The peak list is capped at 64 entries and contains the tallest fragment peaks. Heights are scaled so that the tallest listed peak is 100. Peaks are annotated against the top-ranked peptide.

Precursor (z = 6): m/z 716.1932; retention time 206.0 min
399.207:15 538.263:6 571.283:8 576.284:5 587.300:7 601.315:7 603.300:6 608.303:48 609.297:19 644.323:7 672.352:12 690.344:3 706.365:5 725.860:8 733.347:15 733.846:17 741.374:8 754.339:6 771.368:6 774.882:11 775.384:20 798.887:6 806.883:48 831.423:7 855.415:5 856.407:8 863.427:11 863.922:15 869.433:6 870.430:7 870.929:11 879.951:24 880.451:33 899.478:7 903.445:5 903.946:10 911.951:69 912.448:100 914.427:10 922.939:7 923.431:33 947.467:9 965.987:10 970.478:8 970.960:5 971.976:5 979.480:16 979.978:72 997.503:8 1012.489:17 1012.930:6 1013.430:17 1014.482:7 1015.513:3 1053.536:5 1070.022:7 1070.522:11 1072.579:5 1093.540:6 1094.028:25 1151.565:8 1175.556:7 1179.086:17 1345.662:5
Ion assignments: 601.32 (y5+), 672.35 (y6+ +A), 899.48 (y8+ +NI), 1151.57 (y10+ +HD), 576.28 (y10++), 733.35 (y13++ +GEQ), 806.88 (y14++ +F), 538.26 (y14+++), 863.43 (y15++ +L), 911.95 (y16++ +P), 608.30 (y16+++), 1053.54 (y19++ +IGI), 741.37 (b8+), 856.41 (b9+ +N(deam)), 1012.49 (b11+ +GV), 1175.56 (b12+ +Y), 923.43 (b18++), 979.98 (b19++ +I), 1094.03 (b21++ +PM), 1179.09 (b23++ +IG), 1093.54 (b31+++), 774.88 (y14-CH4SO++), 831.42 (y15-CH4SO++), 879.95 (y16-CH4SO++), 903.45 (y16-NH3++), 914.43 (b18-H2O++), 970.96 (b19-H2O++), 399.21 (GIPM internal), 733.85 (y13++ M+1), 775.38 (y14-CH4SO++ M+1), 863.92 (y15++ M+1), 880.45 (y16-CH4SO++ M+1), 903.95 (y16-NH3++ M+1), 912.45 (y16++ M+1)
Proposed peptides:
#1 AFVTHGGAN(deam)GVYEAIYHGIPMIGIPLFGEQHDNIAHM(ox)VAK: tentative
Precursor neutral mass: 4291.116 Da

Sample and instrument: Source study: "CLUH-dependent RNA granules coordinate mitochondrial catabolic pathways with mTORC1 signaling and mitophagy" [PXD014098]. Species: Mus musculus. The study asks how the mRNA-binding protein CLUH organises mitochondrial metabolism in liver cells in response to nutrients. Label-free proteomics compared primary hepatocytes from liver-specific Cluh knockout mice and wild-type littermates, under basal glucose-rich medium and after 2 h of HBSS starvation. Experimental condition: material: primary hepatocytes; genotype: liver-specific Cluh knockout. Digestion of the proteins employed trypsin. The instrument in this experiment was Q Exactive; ions were fragmented by HCD.